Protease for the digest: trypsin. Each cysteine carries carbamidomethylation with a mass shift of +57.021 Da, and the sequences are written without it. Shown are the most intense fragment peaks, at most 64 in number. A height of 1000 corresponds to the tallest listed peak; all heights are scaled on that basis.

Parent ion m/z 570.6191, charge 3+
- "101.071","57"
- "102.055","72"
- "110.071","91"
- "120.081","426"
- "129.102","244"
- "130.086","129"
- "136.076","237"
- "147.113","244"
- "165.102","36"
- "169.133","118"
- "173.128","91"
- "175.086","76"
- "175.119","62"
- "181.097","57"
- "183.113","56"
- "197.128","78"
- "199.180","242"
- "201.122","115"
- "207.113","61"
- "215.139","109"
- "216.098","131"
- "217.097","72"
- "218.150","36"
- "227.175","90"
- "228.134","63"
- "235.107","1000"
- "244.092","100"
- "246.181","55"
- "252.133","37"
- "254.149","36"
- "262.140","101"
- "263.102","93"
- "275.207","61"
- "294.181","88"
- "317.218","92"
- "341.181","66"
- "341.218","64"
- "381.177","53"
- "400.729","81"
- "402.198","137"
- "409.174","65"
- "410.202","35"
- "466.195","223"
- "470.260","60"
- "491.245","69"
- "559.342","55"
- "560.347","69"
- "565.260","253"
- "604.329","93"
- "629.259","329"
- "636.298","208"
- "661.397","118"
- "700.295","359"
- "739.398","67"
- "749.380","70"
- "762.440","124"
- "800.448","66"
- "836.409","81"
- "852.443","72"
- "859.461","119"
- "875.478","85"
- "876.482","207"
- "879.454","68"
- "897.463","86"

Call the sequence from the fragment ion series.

Precursor m/z = 570.6191, charge = 3+, neutral mass = 1708.835 Da.

y series, reading in from the C-terminus, initial value water plus a proton (19.018):
y1 147.113: +128.095 = K
y2 262.140: +115.027 = D
y3 409.174: +147.034 = M(+15.99)
y4 466.195: +57.021 = G
y5 629.259: +163.064 = Y
y6 700.295: +71.036 = A
From: last y ion; to: whole peptide (MH+); difference: 1009.55 = an unassigned stretch

With a proton (1.007) as the starting point, the b ladder from the N-terminus reads:
b2 227.175: +226.168 = a gap consistent with L/I + L/I
b3 341.218: +114.043 = N
b4 470.260: +129.042 = E
b(n) 739.398: +269.138 = an unassigned stretch
b(n) 897.463: +158.065 = tentatively A + S, or G + T, order unknown

Across the two ladders, b 897.463 to the complement of y 700.295: 113.09 = L/I

From these steps alone: [gap 226.168]NE[gap 269.138][gap 158.065]LAYGM(ox)DK. L stands for leucine or isoleucine, which have the same mass.

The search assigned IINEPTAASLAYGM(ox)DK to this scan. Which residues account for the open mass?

226.168 Da is II, whose residues add up to 226.168.
269.138 Da is PTA, whose residues add up to 269.138.
158.065 Da is AS, whose residues add up to 158.069.
Whole peptide: calculated 1708.834 Da, measured 1708.835.

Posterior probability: 99%
Explained peaks:
147.113  y1 +K
262.140  y2 +D
409.174  y3 +M(ox)
466.195  y4 +G
629.259  y5 +Y
700.295  y6 +A
227.175  b2 +II
341.218  b3 +N
470.260  b4 +E
739.398  b7 +PTA
897.463  b9 +AS
129.102  y1-H2O
130.086  y1-NH3
402.198  y4-CH4SO
565.260  y5-CH4SO
636.298  y6-CH4SO
749.380  y7-CH4SO
836.409  y8-CH4SO
879.454  b9-H2O
199.180  a2
341.181  int PTAA
102.055  immonium E
136.076  immonium Y